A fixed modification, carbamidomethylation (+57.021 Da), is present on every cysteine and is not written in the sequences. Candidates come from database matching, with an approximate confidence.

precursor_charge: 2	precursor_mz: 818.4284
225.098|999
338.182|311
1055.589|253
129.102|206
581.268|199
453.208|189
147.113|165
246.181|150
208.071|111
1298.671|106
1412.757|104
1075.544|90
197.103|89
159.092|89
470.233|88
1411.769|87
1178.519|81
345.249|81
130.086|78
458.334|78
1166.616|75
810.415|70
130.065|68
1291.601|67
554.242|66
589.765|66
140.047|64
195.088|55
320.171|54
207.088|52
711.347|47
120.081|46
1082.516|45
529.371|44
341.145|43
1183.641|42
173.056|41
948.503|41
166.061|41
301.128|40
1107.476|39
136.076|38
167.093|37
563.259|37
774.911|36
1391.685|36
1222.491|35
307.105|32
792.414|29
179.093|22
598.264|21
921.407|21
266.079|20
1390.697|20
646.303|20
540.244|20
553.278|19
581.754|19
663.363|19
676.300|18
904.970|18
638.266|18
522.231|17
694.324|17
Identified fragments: 147.113 is y1; 246.181 is y2; 345.249 is y3; 458.334 is y4; 529.371 is y5; 1055.589 is y9; 1183.641 is y10; 1298.671 is y11; 1411.769 is y12; 774.911 is y13^2; 225.098 is b2; 338.182 is b3; 453.208 is b4; 581.268 is b5; 921.407 is b8; 1107.476 is b9; 554.242 is b9^2; 1178.519 is b10; 589.765 is b10^2; 1291.601 is b11; 646.303 is b11^2; 129.102 is y1-H2O; 130.086 is y1-NH3; 1166.616 is y10-NH3; 207.088 is b2-H2O; 320.171 is b3-H2O; 563.259 is b5-H2O; 197.103 is a2; 301.128 is int NW; 341.145 is int DQP; 598.264 is int PENWA; 711.347 is int PENWAL; 159.092 is W immonium
Peptide call: SHLDQPENWALVVK
Confidence in the match: 99%
Competing matches: none close
Modified residues: none; Precursor error: +0.4 ppm; Explained intensity: 75%; Bonds covered: 11 of 13; From protein: Adenosine kinase (NEMVEDRAFT_v1g163941, A7RXR7); Taxon: Nematostella vectensis; Observed mass: 1634.842 Da; Order not fixed by the main ion series: P6-N8

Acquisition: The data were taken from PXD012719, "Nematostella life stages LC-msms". The sample originates from Nematostella vectensis. Cleaved with trypsin. Instrument: Q Exactive, HCD.